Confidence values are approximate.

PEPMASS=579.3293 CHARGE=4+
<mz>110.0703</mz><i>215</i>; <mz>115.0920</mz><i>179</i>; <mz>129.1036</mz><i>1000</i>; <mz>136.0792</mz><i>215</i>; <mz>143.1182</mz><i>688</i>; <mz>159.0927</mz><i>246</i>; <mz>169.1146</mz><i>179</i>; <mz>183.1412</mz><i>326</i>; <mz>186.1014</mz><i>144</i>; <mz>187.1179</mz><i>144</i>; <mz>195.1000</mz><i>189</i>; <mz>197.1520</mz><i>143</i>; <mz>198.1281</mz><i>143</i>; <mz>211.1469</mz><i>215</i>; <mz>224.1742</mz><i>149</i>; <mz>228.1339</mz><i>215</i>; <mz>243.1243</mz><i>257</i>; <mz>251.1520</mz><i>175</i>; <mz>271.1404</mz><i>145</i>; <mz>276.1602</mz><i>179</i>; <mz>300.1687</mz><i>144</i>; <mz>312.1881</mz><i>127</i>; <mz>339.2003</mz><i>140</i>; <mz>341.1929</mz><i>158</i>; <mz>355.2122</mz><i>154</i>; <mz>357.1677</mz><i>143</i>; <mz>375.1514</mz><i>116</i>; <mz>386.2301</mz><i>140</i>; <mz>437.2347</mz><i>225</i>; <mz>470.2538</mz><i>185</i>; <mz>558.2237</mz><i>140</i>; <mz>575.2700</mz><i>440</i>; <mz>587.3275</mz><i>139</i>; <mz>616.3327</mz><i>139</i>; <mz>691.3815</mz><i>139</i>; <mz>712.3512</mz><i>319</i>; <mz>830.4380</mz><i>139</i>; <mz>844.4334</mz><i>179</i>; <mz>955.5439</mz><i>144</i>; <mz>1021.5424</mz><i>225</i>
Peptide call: GIGVLWSKLPLEPVIHGGGQEK [0.60] / none of these [0.40]
Interpreted peaks: 110.07 H immonium, 129.10 y1-H2O, 143.12 a2, 159.09 W immonium, 228.13 b3, 276.16 y2, 575.27 y6, 712.35 y7, 1021.54 y10

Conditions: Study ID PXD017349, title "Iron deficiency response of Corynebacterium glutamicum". Organism: Corynebacterium glutamicum ATCC 13032. The protease used was trypsin. Instrument | TripleTOF 6600.